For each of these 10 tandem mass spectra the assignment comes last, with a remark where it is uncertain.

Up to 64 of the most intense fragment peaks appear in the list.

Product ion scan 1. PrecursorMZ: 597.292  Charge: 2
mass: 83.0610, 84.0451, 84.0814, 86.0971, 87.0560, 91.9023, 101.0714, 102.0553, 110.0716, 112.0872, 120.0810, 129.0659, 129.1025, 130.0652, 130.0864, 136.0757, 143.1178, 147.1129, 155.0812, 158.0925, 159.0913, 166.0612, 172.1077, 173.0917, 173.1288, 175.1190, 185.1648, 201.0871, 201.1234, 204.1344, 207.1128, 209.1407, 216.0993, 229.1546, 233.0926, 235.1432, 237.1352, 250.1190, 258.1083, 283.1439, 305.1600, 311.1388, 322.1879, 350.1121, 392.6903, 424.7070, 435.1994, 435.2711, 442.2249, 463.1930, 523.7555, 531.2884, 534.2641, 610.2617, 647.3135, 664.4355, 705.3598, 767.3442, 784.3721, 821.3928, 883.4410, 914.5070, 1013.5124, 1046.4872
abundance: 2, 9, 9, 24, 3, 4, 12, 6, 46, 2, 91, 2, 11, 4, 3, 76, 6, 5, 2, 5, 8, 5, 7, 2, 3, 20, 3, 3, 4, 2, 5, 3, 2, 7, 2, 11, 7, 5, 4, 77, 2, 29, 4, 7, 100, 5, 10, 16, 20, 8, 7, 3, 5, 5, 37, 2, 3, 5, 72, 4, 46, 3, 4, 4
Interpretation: FYVHN(-nh3)DIFR
Chance of being right: 0.75
Peak labels: Imm-L/I = 86.0971, Imm-H = 110.0716, Imm-R-NH3 = 112.0872, Imm-F = 120.0810, Imm-Y = 136.0757, y1-NH3 = 158.0925, y1 = 175.1190, int. VH-CO = 209.1407, int. VH = 237.1352, a2 = 283.1439, y2-NH3 = 305.1600, b2 = 311.1388, y2 = 322.1879, int. HN(-nh3)D = 350.1121, y6²⁺ = 392.6903, y3 = 435.2711, y7²⁺ = 442.2249, int. HN(-nh3)DI = 463.1930, y8²⁺ = 523.7555, y5 = 647.3135, y6-NH3 = 767.3442, y6 = 784.3721, y7 = 883.4410

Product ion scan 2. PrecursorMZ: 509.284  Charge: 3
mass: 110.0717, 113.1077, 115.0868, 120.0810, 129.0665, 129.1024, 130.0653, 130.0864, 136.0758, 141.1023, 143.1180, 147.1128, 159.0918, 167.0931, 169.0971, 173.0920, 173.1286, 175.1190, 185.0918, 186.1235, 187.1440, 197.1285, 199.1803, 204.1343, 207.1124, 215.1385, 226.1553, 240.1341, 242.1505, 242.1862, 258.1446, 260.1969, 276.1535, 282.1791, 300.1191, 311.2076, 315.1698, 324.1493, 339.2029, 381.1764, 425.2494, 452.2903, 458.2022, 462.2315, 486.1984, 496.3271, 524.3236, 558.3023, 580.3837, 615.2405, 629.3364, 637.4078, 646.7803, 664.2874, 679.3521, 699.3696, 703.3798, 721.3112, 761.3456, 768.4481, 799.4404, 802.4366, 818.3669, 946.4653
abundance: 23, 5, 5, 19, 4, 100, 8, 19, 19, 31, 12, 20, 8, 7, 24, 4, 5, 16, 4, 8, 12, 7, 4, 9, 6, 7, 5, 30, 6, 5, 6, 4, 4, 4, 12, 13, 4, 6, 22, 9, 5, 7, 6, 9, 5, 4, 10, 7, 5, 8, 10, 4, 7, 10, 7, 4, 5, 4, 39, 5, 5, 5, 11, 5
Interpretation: no confident match

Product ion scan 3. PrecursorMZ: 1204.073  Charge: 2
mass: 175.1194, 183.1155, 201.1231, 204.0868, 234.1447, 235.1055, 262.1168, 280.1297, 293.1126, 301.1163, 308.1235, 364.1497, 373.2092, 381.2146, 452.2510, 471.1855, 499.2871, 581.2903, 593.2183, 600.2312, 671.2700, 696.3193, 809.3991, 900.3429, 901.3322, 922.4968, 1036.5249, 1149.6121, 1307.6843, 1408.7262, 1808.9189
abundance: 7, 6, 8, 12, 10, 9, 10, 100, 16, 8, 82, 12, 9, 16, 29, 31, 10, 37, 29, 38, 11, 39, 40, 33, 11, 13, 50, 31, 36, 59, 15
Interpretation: (cam)-SYYEANDVTSAINIIDEAFSK
Chance of being right: 0.70
Peak labels: int. VT = 201.1231, y2 = 234.1447, int. FS = 235.1055, a2 = 280.1297, int. YE = 293.1126, int. AND = 301.1163, b2 = 308.1235, int. YEA = 364.1497, int. TSAI = 373.2092, y3 = 381.2146, y4 = 452.2510, b3 = 471.1855, y5 = 581.2903, b4 = 600.2312, b5 = 671.2700, y6 = 696.3193, y7 = 809.3991, b7 = 900.3429, y8 = 922.4968, y9 = 1036.5249, y10 = 1149.6121, y12 = 1307.6843, y13 = 1408.7262

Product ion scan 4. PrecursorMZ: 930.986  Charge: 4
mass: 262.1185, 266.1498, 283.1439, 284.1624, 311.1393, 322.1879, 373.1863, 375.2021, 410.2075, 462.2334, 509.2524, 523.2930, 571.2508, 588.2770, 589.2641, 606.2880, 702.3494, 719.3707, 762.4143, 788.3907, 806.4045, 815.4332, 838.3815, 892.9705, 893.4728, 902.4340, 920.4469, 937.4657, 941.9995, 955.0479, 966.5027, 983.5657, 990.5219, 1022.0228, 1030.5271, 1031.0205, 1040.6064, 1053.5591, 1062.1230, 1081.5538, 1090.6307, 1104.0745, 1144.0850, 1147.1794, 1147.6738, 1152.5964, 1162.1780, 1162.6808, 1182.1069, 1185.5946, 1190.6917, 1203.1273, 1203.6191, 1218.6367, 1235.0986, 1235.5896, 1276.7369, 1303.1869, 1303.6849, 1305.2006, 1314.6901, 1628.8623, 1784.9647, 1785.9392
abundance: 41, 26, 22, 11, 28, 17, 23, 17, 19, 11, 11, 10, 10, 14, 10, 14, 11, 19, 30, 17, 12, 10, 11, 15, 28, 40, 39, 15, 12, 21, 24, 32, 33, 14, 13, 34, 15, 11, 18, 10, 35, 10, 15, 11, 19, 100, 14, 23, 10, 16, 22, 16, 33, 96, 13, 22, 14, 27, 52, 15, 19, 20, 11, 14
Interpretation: (cam)-FGLSSGLSNPVSLTPFQFGVSNLGQEEKKEELPK
Chance of being right: 0.70
Peak labels: b2 = 262.1185, int. PVS-H2O = 266.1498, int. PVS = 284.1624, int. PFQ = 373.1863, b3 = 375.2021, b4 = 462.2334, b6-H2O = 588.2770, b6 = 606.2880, b7 = 719.3707, y13-H2O²⁺ = 762.4143, b8-H2O = 788.3907, b8 = 806.4045, y16²⁺ = 892.9705, y16²⁺+i = 893.4728, b9-H2O = 902.4340, b9 = 920.4469, y17²⁺ = 966.5027, y18-NH3²⁺ = 1022.0228, y18²⁺ = 1030.5271, y19²⁺ = 1104.0745, y20-NH3²⁺ = 1144.0850, y20²⁺ = 1152.5964, b12-H2O = 1185.5946, y21²⁺ = 1203.1273, b12 = 1203.6191, y23²⁺ = 1303.1869, y23²⁺+i = 1303.6849, y11 = 1314.6901, y14 = 1628.8623, y16 = 1784.9647

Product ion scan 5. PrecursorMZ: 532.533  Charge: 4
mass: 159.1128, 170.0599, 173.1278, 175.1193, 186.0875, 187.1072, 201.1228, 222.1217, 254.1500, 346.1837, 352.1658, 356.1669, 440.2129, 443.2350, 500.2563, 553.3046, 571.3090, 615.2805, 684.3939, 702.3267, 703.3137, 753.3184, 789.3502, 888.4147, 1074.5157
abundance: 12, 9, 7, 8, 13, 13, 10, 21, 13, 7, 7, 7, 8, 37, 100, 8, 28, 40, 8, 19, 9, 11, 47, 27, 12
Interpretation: LSAVEAIANAISVVSSN(deam)GPGNR
Chance of being right: 0.99
Chemical formula: C89H151N27O33
Calculated mass: 2126.0968 Da
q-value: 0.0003
Peak labels: int. SV-CO = 159.1128, a2 = 173.1278, y1 = 175.1193, int. AN = 186.0875, int. SV = 187.1072, b2 = 201.1228, y4²⁺ = 222.1217, b3-H2O = 254.1500, y3 = 346.1837, y4 = 443.2350, y5 = 500.2563, b6-H2O = 553.3046, b6 = 571.3090, y6 = 615.2805, b7 = 684.3939, y8 = 789.3502, y9 = 888.4147, y11 = 1074.5157

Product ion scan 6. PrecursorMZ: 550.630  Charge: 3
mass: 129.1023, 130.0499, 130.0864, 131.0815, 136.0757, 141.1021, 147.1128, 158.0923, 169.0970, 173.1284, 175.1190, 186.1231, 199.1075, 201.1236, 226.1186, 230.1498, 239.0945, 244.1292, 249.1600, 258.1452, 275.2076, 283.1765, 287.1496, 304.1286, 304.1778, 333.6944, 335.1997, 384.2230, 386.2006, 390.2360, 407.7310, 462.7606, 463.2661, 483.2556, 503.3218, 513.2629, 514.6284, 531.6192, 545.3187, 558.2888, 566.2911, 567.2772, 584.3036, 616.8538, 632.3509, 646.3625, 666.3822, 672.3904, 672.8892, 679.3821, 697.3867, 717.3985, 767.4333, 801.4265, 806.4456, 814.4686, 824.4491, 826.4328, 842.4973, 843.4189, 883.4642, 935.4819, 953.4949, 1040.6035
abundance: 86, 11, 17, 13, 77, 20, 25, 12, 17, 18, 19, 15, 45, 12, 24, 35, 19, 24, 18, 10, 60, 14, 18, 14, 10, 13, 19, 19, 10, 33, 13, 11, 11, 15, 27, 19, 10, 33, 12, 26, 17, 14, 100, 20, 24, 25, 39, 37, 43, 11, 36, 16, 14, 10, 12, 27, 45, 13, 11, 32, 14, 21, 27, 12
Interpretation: TPK(cam)EAIEGTYIDKK
Chance of being right: 0.45
Next best: (cam)-TPKEAIEGTYIDKK (0.20); TPKE(cam)AIEGTYIDKK (0.10)
The doubt is over which residue is modified.
Peak labels (top candidate): y1-H2O = 129.1023, y1-NH3 = 130.0864, Imm-Y = 136.0757, y1 = 147.1128, b2 = 199.1075, int. DK = 244.1292, y2 = 275.2076, int. PK(cam) = 283.1765, y5²⁺ = 333.6944, b3 = 384.2230, int. K(cam)EA = 386.2006, y3 = 390.2360, int. PK(cam)EA = 483.2556, y4 = 503.3218, b4 = 513.2629, b5-H2O = 566.2911, b5-NH3 = 567.2772, b5 = 584.3036, y5 = 666.3822, b6-H2O = 679.3821, b6 = 697.3867, y6 = 767.4333, y7-H2O = 806.4456, y7 = 824.4491, b7 = 826.4328, y8-H2O = 935.4819, y8 = 953.4949

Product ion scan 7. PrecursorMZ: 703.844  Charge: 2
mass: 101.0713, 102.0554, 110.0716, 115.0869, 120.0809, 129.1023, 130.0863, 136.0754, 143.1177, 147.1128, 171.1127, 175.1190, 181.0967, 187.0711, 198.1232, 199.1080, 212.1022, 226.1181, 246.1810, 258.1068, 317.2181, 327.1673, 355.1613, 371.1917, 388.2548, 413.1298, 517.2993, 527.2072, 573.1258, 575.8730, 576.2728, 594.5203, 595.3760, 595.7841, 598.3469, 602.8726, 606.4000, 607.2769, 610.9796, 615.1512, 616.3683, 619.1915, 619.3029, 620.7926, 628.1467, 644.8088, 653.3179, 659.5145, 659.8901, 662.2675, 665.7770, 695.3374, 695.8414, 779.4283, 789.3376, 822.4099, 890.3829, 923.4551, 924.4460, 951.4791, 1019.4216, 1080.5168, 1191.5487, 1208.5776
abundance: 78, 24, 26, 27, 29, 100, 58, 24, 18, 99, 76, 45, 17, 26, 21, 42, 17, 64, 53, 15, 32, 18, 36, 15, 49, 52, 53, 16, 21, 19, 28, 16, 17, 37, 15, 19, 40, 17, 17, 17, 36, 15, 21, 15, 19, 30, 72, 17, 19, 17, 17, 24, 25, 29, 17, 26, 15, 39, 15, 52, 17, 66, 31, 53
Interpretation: TPQED(cam)YVEAAVK
Chance of being right: 0.90
Chemical formula: C61H95N15O23
Calculated mass: 1405.6725 Da
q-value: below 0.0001
Peak labels: Imm-Q = 101.0713, Imm-E = 102.0554, y1-H2O = 129.1023, y1-NH3 = 130.0863, Imm-Y = 136.0754, y1 = 147.1128, a2 = 171.1127, b2-H2O = 181.0967, int. PQ-CO = 198.1232, b2 = 199.1080, int. PQ = 226.1181, y2 = 246.1810, int. QE = 258.1068, y3 = 317.2181, b3 = 327.1673, int. PQE = 355.1613, int. VEAA = 371.1917, y4 = 388.2548, y5 = 517.2993, int. PQED(cam) = 527.2072, y10-H2O²⁺ = 595.7841, y6 = 616.3683, y11-NH3²⁺ = 644.8088, y11²⁺ = 653.3179, parent-NH3²⁺ = 695.3374, parent-NH3²⁺+i = 695.8414, y7 = 779.4283, int. PQED(cam)YV = 789.3376, b7 = 890.3829, y8 = 951.4791, b8 = 1019.4216, y9 = 1080.5168, y10-NH3 = 1191.5487, y10 = 1208.5776

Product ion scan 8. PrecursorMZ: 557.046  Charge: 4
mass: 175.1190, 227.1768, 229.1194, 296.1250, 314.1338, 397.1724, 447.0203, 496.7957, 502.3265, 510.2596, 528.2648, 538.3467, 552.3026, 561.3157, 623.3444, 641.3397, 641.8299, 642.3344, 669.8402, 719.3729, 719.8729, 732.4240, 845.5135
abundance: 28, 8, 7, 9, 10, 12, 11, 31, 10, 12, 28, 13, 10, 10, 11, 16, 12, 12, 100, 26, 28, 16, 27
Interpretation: LPSETIFVGC(cam)EFLH(cam)HLLR
Chance of being right: 0.70
Peak labels: y1 = 175.1190, int. LL = 227.1768, int. PSE-H2O = 296.1250, int. PSE = 314.1338, y7²⁺ = 496.7957, b5-H2O = 510.2596, b5 = 528.2648, y4 = 538.3467, y8-H2O²⁺ = 552.3026, y8²⁺ = 561.3157, b6-H2O = 623.3444, b6 = 641.3397, y10²⁺ = 669.8402, y11²⁺ = 719.3729, y11²⁺+i = 719.8729, y5 = 732.4240, y6 = 845.5135

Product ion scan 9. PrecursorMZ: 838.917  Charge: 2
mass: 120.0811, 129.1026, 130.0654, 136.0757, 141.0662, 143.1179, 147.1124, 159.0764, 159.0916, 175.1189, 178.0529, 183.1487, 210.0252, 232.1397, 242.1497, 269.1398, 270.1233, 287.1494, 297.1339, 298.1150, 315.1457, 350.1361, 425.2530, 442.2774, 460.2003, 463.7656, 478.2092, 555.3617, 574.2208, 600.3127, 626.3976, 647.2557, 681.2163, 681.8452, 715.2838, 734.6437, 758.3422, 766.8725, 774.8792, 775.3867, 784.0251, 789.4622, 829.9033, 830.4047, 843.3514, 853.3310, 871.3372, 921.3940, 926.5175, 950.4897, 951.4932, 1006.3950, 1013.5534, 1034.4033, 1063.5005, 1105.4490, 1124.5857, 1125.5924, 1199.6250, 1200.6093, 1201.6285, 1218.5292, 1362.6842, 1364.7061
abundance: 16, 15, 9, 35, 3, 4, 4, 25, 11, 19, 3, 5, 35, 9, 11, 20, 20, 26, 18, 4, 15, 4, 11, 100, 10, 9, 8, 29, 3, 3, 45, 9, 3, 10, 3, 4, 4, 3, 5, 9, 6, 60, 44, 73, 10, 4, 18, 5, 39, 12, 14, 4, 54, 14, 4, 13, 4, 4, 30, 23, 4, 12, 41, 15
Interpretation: QWYE(cam)SHYALPLGR
Chance of being right: 0.90
Chemical formula: C78H109N21O21
Calculated mass: 1675.8107 Da
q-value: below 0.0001
Peak labels: Imm-Y = 136.0757, Imm-W = 159.0916, y1 = 175.1189, y2 = 232.1397, a2 = 287.1494, b2-H2O = 297.1339, b2-NH3 = 298.1150, b2 = 315.1457, int. YE(cam) = 350.1361, y4-NH3 = 425.2530, y4 = 442.2774, b3-H2O = 460.2003, y8²⁺ = 463.7656, b3 = 478.2092, y5 = 555.3617, y10²⁺ = 600.3127, y6 = 626.3976, y11²⁺ = 681.8452, y12²⁺ = 774.8792, y7 = 789.4622, parent-H2O²⁺ = 829.9033, parent-NH3²⁺ = 830.4047, b6-NH3 = 871.3372, y8 = 926.5175, y9 = 1013.5534, b7-NH3 = 1034.4033, y10 = 1199.6250, b9-NH3 = 1218.5292, y11 = 1362.6842

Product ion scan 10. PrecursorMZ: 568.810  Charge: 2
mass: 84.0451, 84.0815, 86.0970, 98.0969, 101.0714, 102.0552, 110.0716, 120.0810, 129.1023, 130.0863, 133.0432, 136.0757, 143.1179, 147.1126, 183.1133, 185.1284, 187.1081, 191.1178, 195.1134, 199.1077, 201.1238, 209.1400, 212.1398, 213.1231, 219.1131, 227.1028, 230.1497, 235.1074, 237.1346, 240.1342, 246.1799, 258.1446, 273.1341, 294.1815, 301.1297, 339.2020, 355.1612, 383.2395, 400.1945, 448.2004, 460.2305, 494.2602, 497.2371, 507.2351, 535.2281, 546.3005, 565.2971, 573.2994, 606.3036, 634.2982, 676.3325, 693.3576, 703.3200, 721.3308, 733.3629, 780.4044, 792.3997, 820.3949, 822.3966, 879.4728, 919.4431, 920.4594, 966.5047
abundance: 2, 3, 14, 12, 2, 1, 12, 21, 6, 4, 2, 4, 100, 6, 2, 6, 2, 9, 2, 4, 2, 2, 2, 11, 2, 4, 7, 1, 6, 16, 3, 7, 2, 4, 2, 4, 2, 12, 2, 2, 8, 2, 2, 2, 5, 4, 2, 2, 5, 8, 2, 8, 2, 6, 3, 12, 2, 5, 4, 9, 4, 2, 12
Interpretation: (cam)-ISVSFYHVK
Chance of being right: 0.90
Chemical formula: C54H81N13O14
Calculated mass: 1135.6026 Da
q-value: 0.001
Peak labels: Imm-K-NH3 = 84.0815, Imm-L/I = 86.0970, Imm-H = 110.0716, Imm-F = 120.0810, y1-H2O = 129.1023, y1-NH3 = 130.0863, Imm-Y = 136.0757, a1 = 143.1179, y1 = 147.1126, int. SV = 187.1081, int. HV-CO = 209.1400, a2 = 230.1497, int. SF = 235.1074, int. HV = 237.1346, b2-H2O = 240.1342, y2 = 246.1799, b2 = 258.1446, int. YH-CO = 273.1341, int. YH = 301.1297, b3-H2O = 339.2020, y3 = 383.2395, int. YHV = 400.1945, int. FYH = 448.2004, int. VSFY = 497.2371, int. SFYH = 535.2281, y4 = 546.3005, b5-H2O = 573.2994, y6 = 780.4044, y7 = 879.4728, y8 = 966.5047

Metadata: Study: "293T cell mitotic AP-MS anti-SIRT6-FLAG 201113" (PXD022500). Taxonomy: Homo sapiens. Sample conditions: strain: HEK293T; material: cells; treatment: paclitaxel (mitotic arrest); time: mitosis; medium: DMEM with 10% fetal bovine serum; extract: anti-FLAG immunoprecipitation, in-gel digest. The peptides come from proteins digested with trypsin. Fragmentation was carried out by HCD, with Q Exactive HF as the instrument.